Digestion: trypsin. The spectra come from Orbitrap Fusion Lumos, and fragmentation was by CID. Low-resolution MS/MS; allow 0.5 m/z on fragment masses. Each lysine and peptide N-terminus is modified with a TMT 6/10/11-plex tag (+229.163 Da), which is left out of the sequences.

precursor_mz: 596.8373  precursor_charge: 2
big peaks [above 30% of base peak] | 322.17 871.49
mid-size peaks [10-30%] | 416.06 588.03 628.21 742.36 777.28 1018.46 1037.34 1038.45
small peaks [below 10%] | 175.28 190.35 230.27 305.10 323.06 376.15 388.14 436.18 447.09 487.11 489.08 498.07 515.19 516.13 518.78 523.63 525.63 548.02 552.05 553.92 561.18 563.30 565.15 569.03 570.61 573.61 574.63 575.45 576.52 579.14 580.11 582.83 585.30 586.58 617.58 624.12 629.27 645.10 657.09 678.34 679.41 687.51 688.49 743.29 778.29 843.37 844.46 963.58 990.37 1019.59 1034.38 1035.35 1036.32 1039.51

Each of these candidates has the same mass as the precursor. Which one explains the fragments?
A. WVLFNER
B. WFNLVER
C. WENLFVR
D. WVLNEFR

Answer D: WVLNEFR. How many b and y ions does each candidate match? 8 for A, 6 for B, 4 for C and 11 for D.

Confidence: high, 98%
Peak assignments: 305.10 = y_2-NH3; 322.17 = y_2; 388.14 = a_1; 416.06 = b_1; 515.19 = b_2; 516.13 = b_2 13C; 565.15 = y_4; 588.03 = prec-H2O^2; 628.21 = b_3; 629.27 = b_3 13C; 678.34 = y_5; 679.41 = y_5 13C; 742.36 = b_4; 743.29 = b_4 13C; 777.28 = y_6; 778.29 = y_6 13C; 843.37 = a_5; 871.49 = b_5; 1018.46 = b_6; 1019.59 = b_6 13C